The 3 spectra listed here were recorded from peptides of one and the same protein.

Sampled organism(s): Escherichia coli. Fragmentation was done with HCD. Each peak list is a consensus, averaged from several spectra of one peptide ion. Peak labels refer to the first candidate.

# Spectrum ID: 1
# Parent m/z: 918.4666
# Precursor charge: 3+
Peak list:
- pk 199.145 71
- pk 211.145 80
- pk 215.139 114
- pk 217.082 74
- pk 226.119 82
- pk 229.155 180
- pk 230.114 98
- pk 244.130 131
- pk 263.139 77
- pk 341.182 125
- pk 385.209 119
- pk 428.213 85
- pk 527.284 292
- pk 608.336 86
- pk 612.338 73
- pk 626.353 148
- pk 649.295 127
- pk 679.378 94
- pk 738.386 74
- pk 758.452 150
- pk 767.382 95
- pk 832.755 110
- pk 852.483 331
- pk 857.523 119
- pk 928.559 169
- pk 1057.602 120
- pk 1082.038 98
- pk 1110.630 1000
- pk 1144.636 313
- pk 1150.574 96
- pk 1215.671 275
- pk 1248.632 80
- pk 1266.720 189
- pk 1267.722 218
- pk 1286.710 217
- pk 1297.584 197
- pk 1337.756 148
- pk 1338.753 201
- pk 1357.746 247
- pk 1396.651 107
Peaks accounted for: y6 758.452, y7 +V 857.523, y8 +A 928.559, y9 +E 1057.602, y10 +S 1144.636, y11 +A 1215.671, y11^2+ 608.336, y12 +A 1286.710, y13 +A 1357.746, y13^2+ 679.378, y21^2+ 1082.038, y22^2+ +H 1150.574, y24^2+ +PV 1248.632, y24^3+ 832.755, b13 1297.584, b13^2+ 649.295, b14 +V 1396.651, y2-18 244.130, int SE 217.082, int AAS 230.114
Proposed peptide: GVTPVHFDSANDGVAAASEAVNLLRDK
Conf.: firm, 99%
Not ruled out: none

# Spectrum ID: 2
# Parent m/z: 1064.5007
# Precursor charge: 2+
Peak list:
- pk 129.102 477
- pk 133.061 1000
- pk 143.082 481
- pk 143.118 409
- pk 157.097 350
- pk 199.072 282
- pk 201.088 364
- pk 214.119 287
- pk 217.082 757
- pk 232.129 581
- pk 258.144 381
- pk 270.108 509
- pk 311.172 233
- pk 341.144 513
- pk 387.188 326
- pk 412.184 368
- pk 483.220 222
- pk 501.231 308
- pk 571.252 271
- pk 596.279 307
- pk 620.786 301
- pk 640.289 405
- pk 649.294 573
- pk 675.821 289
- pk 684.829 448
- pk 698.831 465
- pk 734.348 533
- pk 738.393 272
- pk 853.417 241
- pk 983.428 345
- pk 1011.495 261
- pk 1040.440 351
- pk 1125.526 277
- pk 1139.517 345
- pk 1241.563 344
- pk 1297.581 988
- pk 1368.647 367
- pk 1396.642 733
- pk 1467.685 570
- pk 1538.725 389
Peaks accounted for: y1 +N 133.061, y2 +V 232.129, b2 +GV 157.097, b3 +T 258.144, b7 738.393, b8 +D 853.417, b10 +SA 1011.495, b11 +N 1125.526, b12^2+ +D 620.786, b13 +G 1297.581, b13^2+ 649.294, b14 +V 1396.642, b14^2+ 698.831, b15 +A 1467.685, b15^2+ 734.348, b16 +A 1538.725, y2-18 214.119, y5-18 501.231, b13-18^2+ 640.289, a2 129.102, a14 1368.647, int AA 143.082, int SE-18 199.072, int EA 201.088, int SE 217.082, int SEAV 387.188, int PVHFD 596.279
Proposed peptide: GVTPVHFDSANDGVAAASEAVN
Conf.: firm, 99%
Not ruled out: none

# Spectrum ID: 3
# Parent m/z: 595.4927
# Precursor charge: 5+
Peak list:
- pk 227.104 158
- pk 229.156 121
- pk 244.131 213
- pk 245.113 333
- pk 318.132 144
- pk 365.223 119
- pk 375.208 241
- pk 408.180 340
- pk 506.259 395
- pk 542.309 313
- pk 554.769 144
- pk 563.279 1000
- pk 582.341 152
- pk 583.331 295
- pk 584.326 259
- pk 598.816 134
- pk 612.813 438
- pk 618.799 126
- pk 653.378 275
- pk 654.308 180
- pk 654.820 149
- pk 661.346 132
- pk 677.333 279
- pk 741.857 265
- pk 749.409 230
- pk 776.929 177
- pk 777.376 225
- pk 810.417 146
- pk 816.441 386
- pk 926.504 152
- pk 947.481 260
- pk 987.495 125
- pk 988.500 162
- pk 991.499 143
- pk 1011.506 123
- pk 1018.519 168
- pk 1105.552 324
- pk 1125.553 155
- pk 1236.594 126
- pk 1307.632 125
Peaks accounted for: y5 582.341, y6 +A 653.378, y7 +Y 816.441, y8 +M 947.481, y9 +A 1018.519, y10 +S 1105.552, y11 +M 1236.594, y11^2+ 618.799, y12 +A 1307.632, b6 749.409, b6^2+ 375.208, b8 +FD 1011.506, b8^2+ 506.259, b9 +N 1125.553, b9^2+ 563.279, b10^2+ +V 612.813, b11^2+ +E 677.333, b12^2+ +E 741.857, b13^2+ +A 777.376, b9-17^2+ 554.769
Proposed peptide: HRLDVQFDNVEEAIAMSAMYAANHLK
Conf.: firm, 99%
Not ruled out: none

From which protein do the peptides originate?
Pyruvate kinase II (pykA, P21599).

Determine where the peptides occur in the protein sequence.
HRLDVQFDNVEEAIAMSAMYAANHLK (352-377), GVTPVHFDSANDGVAAASEAVN (422-443), GVTPVHFDSANDGVAAASEAVNLLRDK (422-448).

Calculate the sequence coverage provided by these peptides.
Coverage = 53/480 residues = 11%.